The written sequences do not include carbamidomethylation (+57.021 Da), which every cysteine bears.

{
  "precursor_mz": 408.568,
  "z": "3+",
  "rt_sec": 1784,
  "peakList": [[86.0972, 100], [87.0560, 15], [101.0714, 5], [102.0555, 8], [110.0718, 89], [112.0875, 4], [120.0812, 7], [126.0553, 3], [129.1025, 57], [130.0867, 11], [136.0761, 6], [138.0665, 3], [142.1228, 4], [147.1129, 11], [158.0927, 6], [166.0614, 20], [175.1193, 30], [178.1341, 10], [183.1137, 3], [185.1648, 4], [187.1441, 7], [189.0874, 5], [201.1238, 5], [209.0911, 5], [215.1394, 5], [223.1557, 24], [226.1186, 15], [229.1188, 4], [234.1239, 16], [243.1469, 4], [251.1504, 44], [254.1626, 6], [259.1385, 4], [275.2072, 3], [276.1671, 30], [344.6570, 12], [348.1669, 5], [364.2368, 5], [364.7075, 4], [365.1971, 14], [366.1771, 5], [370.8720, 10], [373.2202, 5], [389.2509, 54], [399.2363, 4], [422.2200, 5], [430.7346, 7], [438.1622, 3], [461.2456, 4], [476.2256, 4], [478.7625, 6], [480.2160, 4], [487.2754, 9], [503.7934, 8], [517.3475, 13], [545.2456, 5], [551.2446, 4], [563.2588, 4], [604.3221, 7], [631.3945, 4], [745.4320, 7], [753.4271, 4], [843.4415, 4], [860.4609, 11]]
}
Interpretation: LHLDNNKLTR, firm, 99%
Molecular formula: C52H90N18O16 | Theoretical neutral mass: 1222.6782 Da | Share of listed intensity explained: 65% | Bonds covered: 9 of 9 | Order taken from the database: none
Interpreted peaks:
| m/z | ion |
|---|---|
| 175.1193 | y(1) |
| 276.1671 | y(2) |
| 389.2509 | y(3) |
| 517.3475 | y(4) |
| 631.3945 | y(5) |
| 745.4320 | y(6) |
| 373.2202 | y(6)++ |
| 860.4609 | y(7) |
| 430.7346 | y(7)++ |
| 487.2754 | y(8)++ |
| 370.8720 | y(9)+++ |
| 251.1504 | b(2) |
| 364.2368 | b(3) |
| 158.0927 | y(1)-NH3 |
| 259.1385 | y(2)-NH3 |
| 364.7075 | y(6)-NH3++ |
| 843.4415 | y(7)-NH3 |
| 422.2200 | y(7)-NH3++ |
| 478.7625 | y(8)-NH3++ |
| 223.1557 | a(2) |
| 187.1441 | LT-CO internal |
| 201.1238 | LD-CO internal |
| 215.1394 | LT internal |
| 229.1188 | LD internal |
| 243.1469 | NK internal |
| 366.1771 | HLD internal |
| 86.0972 | L/I immonium |
| 87.0560 | N immonium |
| 110.0718 | H immonium |
| 112.0875 | R-NH3 immonium |

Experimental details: Sample: Homo sapiens. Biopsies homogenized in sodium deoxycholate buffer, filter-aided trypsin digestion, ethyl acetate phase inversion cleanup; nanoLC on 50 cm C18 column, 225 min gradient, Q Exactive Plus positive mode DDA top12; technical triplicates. Recorded for this sample: material: colon mucosa biopsy; clinical group: rheumatoid arthritis, gastrointestinal healthy; method: label-free LC-MS/MS, Q Exactive Plus, positive DDA. Fragmentation used: HCD.